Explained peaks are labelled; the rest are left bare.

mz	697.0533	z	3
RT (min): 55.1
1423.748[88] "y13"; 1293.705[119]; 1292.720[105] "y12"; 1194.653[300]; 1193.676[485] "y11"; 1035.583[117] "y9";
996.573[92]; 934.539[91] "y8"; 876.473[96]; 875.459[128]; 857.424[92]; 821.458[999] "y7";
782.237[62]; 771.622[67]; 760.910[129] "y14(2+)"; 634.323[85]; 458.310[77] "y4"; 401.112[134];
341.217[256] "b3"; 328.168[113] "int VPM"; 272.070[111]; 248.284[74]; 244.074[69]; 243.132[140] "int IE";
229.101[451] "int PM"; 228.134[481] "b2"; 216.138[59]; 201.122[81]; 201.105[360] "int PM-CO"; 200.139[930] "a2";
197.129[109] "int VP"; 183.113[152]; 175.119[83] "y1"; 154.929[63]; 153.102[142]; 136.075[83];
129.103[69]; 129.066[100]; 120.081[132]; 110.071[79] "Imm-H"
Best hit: NLIEVPMVGTTIPHEIIGR (very strong)
PTMs: none
Chemical formula: C93H157N25O27S
Monoisotopic mass: 2088.1401 Da
Precursor mass error: -1.0 ppm
Cleavages seen: 11 of 18
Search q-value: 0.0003
Protein: Small ribosomal subunit protein uS5 (rpsE, A0A9Q3LHL0)
Residues: 70-88
Taxon: Bacillus amyloliquefaciens
Order not fixed by the main ion series: N1-L2, E4-V5, G9-T10, P13-E15, I16-G18

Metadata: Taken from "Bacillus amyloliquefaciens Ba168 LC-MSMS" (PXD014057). The analysed material came from Bacillus amyloliquefaciens. Experimental condition: strain: Ba168 (CGMCC 6462); material: culture supernatant proteins; medium: inorganic nitrogen medium (glucose, ammonium sulfate); time: 72 h; extract: ammonium sulfate precipitate, tryptic digest. Proteolysis was carried out with trypsin. What were the spectra measured on? Q Exactive.